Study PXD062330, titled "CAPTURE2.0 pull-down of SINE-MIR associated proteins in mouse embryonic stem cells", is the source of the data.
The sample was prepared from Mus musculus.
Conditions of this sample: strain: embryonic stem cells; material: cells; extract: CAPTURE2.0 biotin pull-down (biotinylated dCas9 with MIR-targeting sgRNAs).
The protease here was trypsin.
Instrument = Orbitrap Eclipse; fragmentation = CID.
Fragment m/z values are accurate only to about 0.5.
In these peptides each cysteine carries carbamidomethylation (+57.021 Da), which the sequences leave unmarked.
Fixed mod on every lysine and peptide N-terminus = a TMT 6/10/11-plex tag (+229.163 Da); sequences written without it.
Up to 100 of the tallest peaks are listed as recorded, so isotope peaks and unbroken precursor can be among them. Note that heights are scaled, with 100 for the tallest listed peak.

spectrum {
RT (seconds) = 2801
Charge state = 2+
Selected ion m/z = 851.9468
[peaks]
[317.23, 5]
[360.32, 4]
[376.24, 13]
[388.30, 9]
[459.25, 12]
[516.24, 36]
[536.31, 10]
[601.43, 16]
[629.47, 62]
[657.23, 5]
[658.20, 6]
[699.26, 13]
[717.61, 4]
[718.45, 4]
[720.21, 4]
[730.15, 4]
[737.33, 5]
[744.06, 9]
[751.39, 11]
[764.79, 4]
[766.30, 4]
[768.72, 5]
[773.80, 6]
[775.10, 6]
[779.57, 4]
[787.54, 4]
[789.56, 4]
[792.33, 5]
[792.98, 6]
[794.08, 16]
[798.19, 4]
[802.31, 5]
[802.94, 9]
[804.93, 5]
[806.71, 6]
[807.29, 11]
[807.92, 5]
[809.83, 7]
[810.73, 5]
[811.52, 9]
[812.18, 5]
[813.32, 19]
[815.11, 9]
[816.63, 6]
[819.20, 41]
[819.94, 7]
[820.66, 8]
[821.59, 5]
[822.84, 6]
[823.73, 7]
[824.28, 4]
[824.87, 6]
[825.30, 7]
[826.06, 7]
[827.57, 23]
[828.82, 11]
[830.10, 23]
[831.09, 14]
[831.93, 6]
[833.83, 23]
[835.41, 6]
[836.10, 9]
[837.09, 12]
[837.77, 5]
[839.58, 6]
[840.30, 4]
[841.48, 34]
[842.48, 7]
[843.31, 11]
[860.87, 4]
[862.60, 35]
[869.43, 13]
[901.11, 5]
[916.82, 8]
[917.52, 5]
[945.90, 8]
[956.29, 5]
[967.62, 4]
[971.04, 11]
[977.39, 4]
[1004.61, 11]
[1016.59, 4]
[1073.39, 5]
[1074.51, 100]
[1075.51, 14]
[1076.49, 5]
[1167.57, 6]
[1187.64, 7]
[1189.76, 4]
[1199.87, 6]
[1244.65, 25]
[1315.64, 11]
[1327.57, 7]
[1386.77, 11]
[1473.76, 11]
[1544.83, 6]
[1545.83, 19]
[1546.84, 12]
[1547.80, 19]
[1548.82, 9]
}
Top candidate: SAAGLPDYYCK
Confidence: almost certain
Precursor error: -0.7 ppm
Explained intensity: 42%
Bonds covered: 10 of 10
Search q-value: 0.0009
Protein match: Chromodomain-helicase-DNA-binding protein 1 (Chd1, P40201)
Position in protein: 400-410
Organism: Mus musculus
Measured neutral mass: 1701.879 Da
Residues whose order the peaks leave open: none
Annotation:
m/z 317.23: b1
m/z 360.32: a2
m/z 376.24: y1
m/z 388.30: b2
m/z 459.25: b3
m/z 516.24: b4
m/z 536.31: y2
m/z 601.43: a5
m/z 629.47: b5
m/z 699.26: y3
m/z 841.48: b7
m/z 842.48: b7 13C
m/z 862.60: y4
m/z 977.39: y5
m/z 1004.61: b8
m/z 1074.51: y6
m/z 1075.51: y6 13C
m/z 1167.57: b9
m/z 1187.64: y7
m/z 1244.65: y8
m/z 1315.64: y9
m/z 1327.57: b10
m/z 1386.77: y10